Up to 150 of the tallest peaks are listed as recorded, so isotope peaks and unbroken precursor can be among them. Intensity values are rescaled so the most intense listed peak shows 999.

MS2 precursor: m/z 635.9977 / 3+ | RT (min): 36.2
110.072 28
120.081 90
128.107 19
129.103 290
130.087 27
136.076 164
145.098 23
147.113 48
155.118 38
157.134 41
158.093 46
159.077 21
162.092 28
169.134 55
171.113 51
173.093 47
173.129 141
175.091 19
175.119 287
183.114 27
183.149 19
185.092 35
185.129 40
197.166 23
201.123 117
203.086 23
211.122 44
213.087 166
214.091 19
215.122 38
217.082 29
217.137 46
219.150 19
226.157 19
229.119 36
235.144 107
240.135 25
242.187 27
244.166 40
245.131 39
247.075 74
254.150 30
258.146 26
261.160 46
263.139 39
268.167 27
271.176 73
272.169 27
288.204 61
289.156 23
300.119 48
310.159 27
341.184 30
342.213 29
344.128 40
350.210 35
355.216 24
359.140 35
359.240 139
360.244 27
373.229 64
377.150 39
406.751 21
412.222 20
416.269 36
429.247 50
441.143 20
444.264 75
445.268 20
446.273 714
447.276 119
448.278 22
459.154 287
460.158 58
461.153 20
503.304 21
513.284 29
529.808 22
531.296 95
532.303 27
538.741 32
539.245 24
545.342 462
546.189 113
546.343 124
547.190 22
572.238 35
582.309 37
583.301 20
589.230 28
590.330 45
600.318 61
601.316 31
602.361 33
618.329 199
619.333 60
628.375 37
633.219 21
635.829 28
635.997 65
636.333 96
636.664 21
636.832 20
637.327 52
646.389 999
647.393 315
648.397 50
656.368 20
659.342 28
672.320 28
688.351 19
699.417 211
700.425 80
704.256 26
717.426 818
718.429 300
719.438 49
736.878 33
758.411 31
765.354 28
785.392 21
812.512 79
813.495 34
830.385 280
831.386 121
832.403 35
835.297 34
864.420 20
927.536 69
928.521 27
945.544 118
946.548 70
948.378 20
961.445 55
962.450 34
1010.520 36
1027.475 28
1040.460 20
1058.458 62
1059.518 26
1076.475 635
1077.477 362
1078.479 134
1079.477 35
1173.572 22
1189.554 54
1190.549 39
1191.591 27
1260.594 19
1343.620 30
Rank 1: KIMASSPDMDLATVSALR (0.99)
PTMs: none | Calculated monoisotopic mass: 1904.9700 Da | Precursor error: +0.7 ppm | Explained intensity: 76% | Backbone bonds with an ion: 14 of 17 | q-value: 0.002 | Protein match: Pyrroline-5-carboxylate reductase 1, mitochondrial (PYCR1, P32322) | Residues: 29-46 | Neutral mass: 1904.971 Da | Order not shown by the fragments: K1-I2, P7-M9
Assignments: 145.10 = int. AT-CO, 157.13 = int. LA-CO, 158.09 = y1-NH3, 159.08 = int. AS, 173.09 = int. AT, 173.13 = int. TV-CO, 175.09 = int. MA-CO, 175.12 = y1, 183.11 = int. TV-H2O, 185.09 = int. SP, 185.13 = int. LA, 201.12 = int. TV, 203.09 = int. MA, 213.09 = int. PD, 214.09 = int. PD isotope, 217.14 = int. IM-CO, 229.12 = int. DL, 240.14 = int. VSA-H2O, 242.19 = b2, 245.13 = int. IM, 247.08 = int. DM, 258.15 = int. VSA, 271.18 = y2-NH3, 288.20 = y2, 300.12 = int. SPD, 342.21 = y3-NH3, 344.13 = int. PDM, 350.21 = y7-H2O 2+, 355.22 = b3-H2O, 359.24 = y3, 360.24 = y3 isotope, 373.23 = b3, 377.15 = int. MASS, 406.75 = y8-H2O 2+, 416.27 = a4, 429.25 = y4-NH3, 444.26 = b4, 445.27 = b4 isotope, 446.27 = y4, 447.28 = y4 isotope, 448.28 = y4 2nd isotope, 459.15 = int. PDMD, 460.16 = int. PDMD isotope, 503.30 = a5, 513.28 = b5-H2O, 531.30 = b5, 532.30 = b5 isotope, 538.74 = b10 2+, 539.25 = b10 2+ isotope, 545.34 = y5, 546.34 = y5 isotope, 572.24 = int. PDMDL, 590.33 = a6, 600.32 = b6-H2O, 618.33 = b6, 619.33 = b6 isotope, 628.38 = y6-H2O, 636.00 = precursor 3+, 636.33 = precursor 3+ isotope, 636.66 = precursor 3+ 2nd isotope, 646.39 = y6, 647.39 = y6 isotope, 648.40 = y6 2nd isotope, 672.32 = b13-H2O 2+, 688.35 = y13 2+, 699.42 = y7-H2O, 700.43 = y7-H2O isotope, 717.43 = y7, 718.43 = y7 isotope, 719.44 = y7 2nd isotope, 927.54 = y9-H2O, 945.54 = y9, 946.55 = y9 isotope, 961.45 = b9, 962.45 = b9 isotope, 1058.46 = b10-H2O, 1076.48 = b10, 1077.48 = b10 isotope, 1078.48 = b10 2nd isotope, 1079.48 = b10 3rd isotope, 1189.55 = b11, 1190.55 = b11 isotope, 1260.59 = b12

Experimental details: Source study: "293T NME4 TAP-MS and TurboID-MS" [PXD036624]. Taxon: Homo sapiens. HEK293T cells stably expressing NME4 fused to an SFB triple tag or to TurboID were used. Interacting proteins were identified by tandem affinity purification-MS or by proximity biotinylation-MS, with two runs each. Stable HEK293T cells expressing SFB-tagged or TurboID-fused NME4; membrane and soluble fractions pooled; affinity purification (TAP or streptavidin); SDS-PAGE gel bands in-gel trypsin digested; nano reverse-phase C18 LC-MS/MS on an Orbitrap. Sample details: strain: HEK293T; material: cells; treatment: bait: NME4. The proteins had been digested by trypsin. The spectra come from Q Exactive HF, and fragmentation was by HCD.